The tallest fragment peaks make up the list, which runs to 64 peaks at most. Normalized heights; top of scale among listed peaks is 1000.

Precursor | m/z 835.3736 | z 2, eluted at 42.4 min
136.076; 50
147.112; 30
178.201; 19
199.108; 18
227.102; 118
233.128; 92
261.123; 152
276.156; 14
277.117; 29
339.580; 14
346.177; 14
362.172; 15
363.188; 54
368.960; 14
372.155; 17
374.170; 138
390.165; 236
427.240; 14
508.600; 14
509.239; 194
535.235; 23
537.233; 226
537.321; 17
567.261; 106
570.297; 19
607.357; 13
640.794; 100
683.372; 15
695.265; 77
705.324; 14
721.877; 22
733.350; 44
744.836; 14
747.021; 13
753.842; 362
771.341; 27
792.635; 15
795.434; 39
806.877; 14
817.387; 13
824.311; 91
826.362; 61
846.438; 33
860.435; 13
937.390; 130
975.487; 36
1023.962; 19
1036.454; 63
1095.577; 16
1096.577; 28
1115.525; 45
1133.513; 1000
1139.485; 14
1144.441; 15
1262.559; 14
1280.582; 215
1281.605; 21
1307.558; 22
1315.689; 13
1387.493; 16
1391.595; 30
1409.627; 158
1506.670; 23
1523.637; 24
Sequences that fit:
1. YPEFPVLEC[Carbamidomethyl]GDSEK (99%)
Elemental formula: C74H108N16O26S | Theoretical neutral mass: 1668.7341 Da | Measured neutral mass: 1668.733 Da | Order taken from the database: G10-D11
Interpreted peaks: immonium Y 136.076; y1 147.112; internal PE-CO 199.108; internal PE 227.102; a2 233.128; b2 261.123; y2 276.156; internal EF 277.117; a3 362.172; y3 363.188; b3-H2O 372.155; internal PEF 374.170; b3 390.165; a4 509.239; y5 535.235; b4 537.233; y10++ 567.261; y11++ 640.794; internal PEFPVL 683.372; y6 695.265; y12++ 705.324; b6 733.350; y13-H2O++ 744.836; y13++ 753.842; y7 824.311; p-H2O++ 826.362; b7 846.438; y8 937.390; b8 975.487; y9 1036.454; y10 1133.513; y11-H2O 1262.559; y11 1280.582; b11 1307.558; y12 1409.627; y13 1506.670; b13 1523.637

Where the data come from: Recorded for this sample: run type: standard. Fragmentation: HCD. Material: synthetic peptides.